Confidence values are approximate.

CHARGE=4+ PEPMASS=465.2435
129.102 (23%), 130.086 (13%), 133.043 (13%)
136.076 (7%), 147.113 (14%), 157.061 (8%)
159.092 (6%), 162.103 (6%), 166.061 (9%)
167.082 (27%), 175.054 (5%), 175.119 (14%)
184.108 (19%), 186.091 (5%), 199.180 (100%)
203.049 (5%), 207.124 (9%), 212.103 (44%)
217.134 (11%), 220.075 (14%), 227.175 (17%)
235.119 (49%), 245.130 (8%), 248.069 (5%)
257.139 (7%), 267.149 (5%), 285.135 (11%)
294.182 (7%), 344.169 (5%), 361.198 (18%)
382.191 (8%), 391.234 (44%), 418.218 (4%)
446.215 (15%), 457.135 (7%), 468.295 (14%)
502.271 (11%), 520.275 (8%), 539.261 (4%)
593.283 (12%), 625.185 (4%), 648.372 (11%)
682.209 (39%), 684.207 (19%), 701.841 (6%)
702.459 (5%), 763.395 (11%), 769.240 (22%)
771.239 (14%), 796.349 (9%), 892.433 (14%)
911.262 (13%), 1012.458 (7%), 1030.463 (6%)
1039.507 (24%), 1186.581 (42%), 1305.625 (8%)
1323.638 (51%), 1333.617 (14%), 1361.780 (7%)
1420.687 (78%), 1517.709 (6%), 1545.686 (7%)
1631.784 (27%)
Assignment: LIPNPHFFEDKEPFK (99%)
PTMs: none | Calculated mass: 1856.9461 Da | Error: -0.7 ppm | Intensity explained: 66% | Bonds covered: 12 of 14 | Protein match: Calnexin (NEMVEDRAFT_v1g80092, A7RFV3) | Location: 318-332 | Taxon: Nematostella vectensis | Measured neutral mass: 1856.945 Da
Fragment ions: 129.102 y_1-H2O+ | 130.086 y_1-NH3+ | 147.113 y_1+ | 184.108 internal-PN-CO | 199.180 a_2+ | 207.124 internal-PH-CO | 212.103 internal-PN | 217.134 internal-PF-CO | 227.175 b_2+ | 235.119 internal-PH | 245.130 internal-PF | 257.139 internal-HF-CO | 285.135 internal-HF | 294.182 y_2+ | 391.234 y_3+ | 446.215 internal-PNPH | 502.271 y_4-H2O+ | 520.275 y_4+ | 593.283 internal-PNPHF | 648.372 y_5+ | 701.841 y_11-H2O++ | 763.395 y_6+ | 892.433 y_7+ | 1039.507 y_8+ | 1186.581 y_9+ | 1305.625 y_10-H2O+ | 1323.638 y_10+ | 1420.687 y_11+ | 1517.709 y_12-NH3+ | 1631.784 y_13+

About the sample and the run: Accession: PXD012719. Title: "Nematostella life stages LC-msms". This sample is of Nematostella vectensis origin. Enzymatic digestion was performed using trypsin. Which instrument? Q Exactive. The peak lists were processed by MaxQuant, which moves fragments of known charge to their 1+ m/z.